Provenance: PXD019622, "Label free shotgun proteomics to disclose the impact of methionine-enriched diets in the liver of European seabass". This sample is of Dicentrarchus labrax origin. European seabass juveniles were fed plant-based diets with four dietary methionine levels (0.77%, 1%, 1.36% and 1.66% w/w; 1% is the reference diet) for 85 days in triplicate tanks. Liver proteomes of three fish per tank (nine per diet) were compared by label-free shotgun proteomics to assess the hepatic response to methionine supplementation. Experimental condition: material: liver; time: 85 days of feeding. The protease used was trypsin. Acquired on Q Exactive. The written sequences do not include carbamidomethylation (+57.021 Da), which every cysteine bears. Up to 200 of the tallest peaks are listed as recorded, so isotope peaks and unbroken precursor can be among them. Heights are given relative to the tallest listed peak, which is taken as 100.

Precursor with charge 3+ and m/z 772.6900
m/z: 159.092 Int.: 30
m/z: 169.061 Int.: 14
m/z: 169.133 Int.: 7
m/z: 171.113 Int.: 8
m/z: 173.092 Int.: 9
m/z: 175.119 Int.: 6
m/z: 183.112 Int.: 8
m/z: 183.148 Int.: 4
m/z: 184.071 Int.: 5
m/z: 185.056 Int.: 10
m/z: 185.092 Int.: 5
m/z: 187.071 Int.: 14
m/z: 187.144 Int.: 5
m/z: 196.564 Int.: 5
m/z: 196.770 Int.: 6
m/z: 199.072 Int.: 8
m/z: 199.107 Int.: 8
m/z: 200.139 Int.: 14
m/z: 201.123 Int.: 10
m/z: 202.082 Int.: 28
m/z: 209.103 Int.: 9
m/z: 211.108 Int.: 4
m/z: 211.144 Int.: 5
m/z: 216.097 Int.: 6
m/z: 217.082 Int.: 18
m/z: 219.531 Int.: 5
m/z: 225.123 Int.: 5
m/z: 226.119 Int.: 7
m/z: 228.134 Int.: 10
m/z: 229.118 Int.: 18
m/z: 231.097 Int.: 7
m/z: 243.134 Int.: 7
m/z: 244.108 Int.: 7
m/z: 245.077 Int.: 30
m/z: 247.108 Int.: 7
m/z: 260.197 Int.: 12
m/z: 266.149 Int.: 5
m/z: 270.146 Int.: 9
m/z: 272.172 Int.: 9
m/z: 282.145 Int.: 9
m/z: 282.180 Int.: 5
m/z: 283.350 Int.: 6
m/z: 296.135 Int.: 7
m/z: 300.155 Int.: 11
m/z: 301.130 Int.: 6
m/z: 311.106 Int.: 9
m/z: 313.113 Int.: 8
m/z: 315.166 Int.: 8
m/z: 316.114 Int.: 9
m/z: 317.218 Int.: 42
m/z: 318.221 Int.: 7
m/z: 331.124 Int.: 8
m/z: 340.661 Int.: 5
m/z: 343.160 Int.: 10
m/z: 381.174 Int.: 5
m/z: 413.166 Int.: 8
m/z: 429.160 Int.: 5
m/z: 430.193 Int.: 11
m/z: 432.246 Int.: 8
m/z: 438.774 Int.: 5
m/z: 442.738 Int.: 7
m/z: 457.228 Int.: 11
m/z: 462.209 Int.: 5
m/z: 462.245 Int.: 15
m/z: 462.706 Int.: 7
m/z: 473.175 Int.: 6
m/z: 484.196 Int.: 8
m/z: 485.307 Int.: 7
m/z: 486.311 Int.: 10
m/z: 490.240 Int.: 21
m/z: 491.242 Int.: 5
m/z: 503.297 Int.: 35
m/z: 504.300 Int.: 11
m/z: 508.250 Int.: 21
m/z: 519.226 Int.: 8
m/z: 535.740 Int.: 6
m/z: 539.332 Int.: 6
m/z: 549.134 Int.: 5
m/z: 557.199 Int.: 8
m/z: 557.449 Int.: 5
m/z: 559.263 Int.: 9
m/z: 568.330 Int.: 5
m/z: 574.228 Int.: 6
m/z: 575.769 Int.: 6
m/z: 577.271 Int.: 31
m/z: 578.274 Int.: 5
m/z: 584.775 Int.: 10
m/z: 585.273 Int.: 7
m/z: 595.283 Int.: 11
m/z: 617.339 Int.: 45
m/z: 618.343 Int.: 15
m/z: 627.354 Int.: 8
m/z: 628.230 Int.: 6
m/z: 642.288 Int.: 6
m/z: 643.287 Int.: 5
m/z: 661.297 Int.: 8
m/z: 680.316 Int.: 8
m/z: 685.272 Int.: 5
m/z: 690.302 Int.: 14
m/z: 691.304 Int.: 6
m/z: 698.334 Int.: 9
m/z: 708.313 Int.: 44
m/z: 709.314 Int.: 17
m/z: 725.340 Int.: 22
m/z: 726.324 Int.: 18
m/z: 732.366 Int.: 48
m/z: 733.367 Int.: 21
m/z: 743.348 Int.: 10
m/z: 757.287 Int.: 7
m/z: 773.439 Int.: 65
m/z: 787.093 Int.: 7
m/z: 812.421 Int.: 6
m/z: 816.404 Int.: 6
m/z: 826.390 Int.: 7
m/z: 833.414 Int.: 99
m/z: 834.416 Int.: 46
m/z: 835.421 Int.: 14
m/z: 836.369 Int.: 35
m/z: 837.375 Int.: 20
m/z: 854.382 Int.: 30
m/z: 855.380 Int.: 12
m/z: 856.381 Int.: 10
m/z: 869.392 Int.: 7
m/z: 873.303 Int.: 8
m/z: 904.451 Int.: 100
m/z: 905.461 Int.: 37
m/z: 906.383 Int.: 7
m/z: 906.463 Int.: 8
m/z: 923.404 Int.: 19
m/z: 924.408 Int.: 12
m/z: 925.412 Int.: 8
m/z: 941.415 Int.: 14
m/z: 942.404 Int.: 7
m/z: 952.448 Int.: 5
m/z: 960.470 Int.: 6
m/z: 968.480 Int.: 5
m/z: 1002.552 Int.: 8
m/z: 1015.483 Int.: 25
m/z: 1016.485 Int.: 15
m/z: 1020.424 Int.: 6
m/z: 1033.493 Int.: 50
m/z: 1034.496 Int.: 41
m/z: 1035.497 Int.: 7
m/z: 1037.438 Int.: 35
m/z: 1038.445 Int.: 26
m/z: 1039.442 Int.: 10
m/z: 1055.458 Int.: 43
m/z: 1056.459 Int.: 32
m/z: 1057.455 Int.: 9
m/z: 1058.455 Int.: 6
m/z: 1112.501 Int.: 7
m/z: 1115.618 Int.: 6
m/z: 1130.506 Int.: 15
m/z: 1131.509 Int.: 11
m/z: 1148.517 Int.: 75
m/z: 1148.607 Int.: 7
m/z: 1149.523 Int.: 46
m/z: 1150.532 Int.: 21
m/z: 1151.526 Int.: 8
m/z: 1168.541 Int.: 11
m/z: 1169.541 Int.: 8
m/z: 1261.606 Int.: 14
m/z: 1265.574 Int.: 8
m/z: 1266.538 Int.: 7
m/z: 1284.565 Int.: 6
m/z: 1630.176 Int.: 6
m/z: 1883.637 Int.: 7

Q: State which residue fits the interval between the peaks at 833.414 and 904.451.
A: The spacing of 71.037 matches alanine (A), whose residue mass is 71.037.

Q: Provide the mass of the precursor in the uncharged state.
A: 2315.048 Da, from (m/z − 1.00728) × 3.

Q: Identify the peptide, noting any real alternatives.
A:
#1 EGIAHSMQSNLDEATDNWGIK (confidence 0.99)

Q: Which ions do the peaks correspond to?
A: 904.45 (y8), 833.41 (y7), 1148.52 (y10), 1033.49 (y9), 732.37 (y6), 834.42 (y7 isotope), 1149.52 (y10 isotope), 617.34 (y5), 708.31 (b7-H2O), 1055.46 (b10), 317.22 (y3), 1034.50 (y9 isotope), 905.46 (y8 isotope), 503.30 (y4), 836.37 (b8-H2O), 1037.44 (b10-H2O), 1056.46 (b10 isotope), 577.27 (b6-H2O), 854.38 (b8), 159.09 (Imm-W), 245.08 (internal DE), 202.08 (internal SN), 1038.45 (b10-H2O isotope), 1015.48 (y9-H2O), 733.37 (y6 isotope), 1150.53 (y10 2nd isotope), 508.25 (b5), 490.24 (b5-H2O), 837.38 (b8-H2O isotope), 923.40 (b9-H2O), 229.12 (internal LD), 217.08 (internal TD), 726.32 (b7), 709.31 (b7-H2O isotope), 1130.51 (y10-H2O), 1016.49 (y9-H2O isotope), 618.34 (y5 isotope), 187.07 (b2), 835.42 (y7 2nd isotope), 200.14 (internal NL-CO), 169.06 (b2-H2O), 941.42 (b9), 1261.61 (y11), 855.38 (b8 isotope), 924.41 (b9-H2O isotope), 260.20 (y2), 504.30 (y4 isotope), 300.16 (b3), 1131.51 (y10-H2O isotope), 430.19 (internal SNLD), 595.28 (b6), 1168.54 (b11), 343.16 (internal NLD), 584.78 (b11 2+), 856.38 (b8 2nd isotope), 1039.44 (b10-H2O 2nd isotope), 228.13 (internal NL), 201.12 (internal LD-CO), 282.15 (b3-H2O), 1057.46 (b10 2nd isotope), 173.09 (internal AT), 209.10 (internal AH), 316.11 (internal DEA), 906.46 (y8 2nd isotope), 484.20 (internal HSMQ), 313.11 (internal TDN-H2O), 519.23 (b10-H2O 2+), 925.41 (b9-H2O 2nd isotope), 171.11 (internal GI), 315.17 (internal SNL), 199.07 (internal TD-H2O), 331.12 (internal TDN), 1151.53 (y10 3rd isotope), 1169.54 (b11 isotope), 1266.54 (b12-NH3), 585.27 (b11 2+ isotope), 1035.50 (y9 2nd isotope), 244.11 (internal WG), 318.22 (y3 isotope), 296.14 (internal AHS), 826.39 (a8), 301.13 (internal NW), 473.18 (internal DNWG), 642.29 (b12 2+), 216.10 (internal QS), 1058.46 (b10 3rd isotope), 575.77 (b11-H2O 2+), 1020.42 (b19-NH3 2+), 491.24 (b5-H2O isotope), 578.27 (b6-H2O isotope), 462.21 (b9-H2O 2+), 184.07 (internal SN-H2O)

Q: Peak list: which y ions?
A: y2, y3, y4, y5, y6, y7, y8, y9, y10 and y11.